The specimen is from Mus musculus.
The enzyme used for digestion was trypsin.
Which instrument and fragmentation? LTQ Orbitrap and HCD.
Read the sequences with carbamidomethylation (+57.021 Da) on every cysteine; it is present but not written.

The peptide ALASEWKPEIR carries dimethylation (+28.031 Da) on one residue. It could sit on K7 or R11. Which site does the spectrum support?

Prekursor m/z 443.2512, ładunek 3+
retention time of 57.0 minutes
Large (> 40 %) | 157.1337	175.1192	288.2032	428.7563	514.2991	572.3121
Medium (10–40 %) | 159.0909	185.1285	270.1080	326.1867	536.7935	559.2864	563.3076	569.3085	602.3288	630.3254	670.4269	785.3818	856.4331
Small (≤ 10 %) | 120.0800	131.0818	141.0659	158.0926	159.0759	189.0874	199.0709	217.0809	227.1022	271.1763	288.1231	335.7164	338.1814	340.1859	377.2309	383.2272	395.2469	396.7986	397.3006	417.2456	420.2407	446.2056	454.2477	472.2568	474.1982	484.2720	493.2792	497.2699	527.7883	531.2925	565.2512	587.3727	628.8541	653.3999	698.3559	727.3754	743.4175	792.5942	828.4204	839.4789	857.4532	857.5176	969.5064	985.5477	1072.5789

Compatible with y1 at 175.1192, y2 at 288.2032 and y4 at 514.2991: K7. Not compatible: R11. ALASEWK(+28.03)PEIR, with K7 as the site.

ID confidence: high, 90%
Marked peaks: internal AS-CO = 131.0818, internal AS-H2O = 141.0659, a2 = 157.1337, y1-NH3 = 158.0926, internal AS = 159.0759, immonium W = 159.0909, y1 = 175.1192, b2 = 185.1285, internal SE-CO = 189.0874, internal SE-H2O = 199.0709, internal SE = 217.0809, internal PE = 227.1022, y2-NH3 = 271.1763, y2 = 288.2032, y5++ = 335.7164, internal PEI = 340.1859, internal K(+28.03)PE = 383.2272, y3 = 417.2456, y6-NH3++ = 420.2407, y6++ = 428.7563, internal EWK(+28.03)-H2O = 454.2477, internal EWK(+28.03) = 472.2568, internal ASEW = 474.1982, y7-H2O++ = 484.2720, y7++ = 493.2792, y4-NH3 = 497.2699, y4 = 514.2991, y8-H2O++ = 527.7883, y8++ = 536.7935, internal SEWK(+28.03) = 559.2864, y9-H2O++ = 563.3076, internal EWK(+28.03)P = 569.3085, y9++ = 572.3121, y10++ = 628.8541, y5-NH3 = 653.3999, y5 = 670.4269, y6-NH3 = 839.4789, y7 = 985.5477, y8 = 1072.5789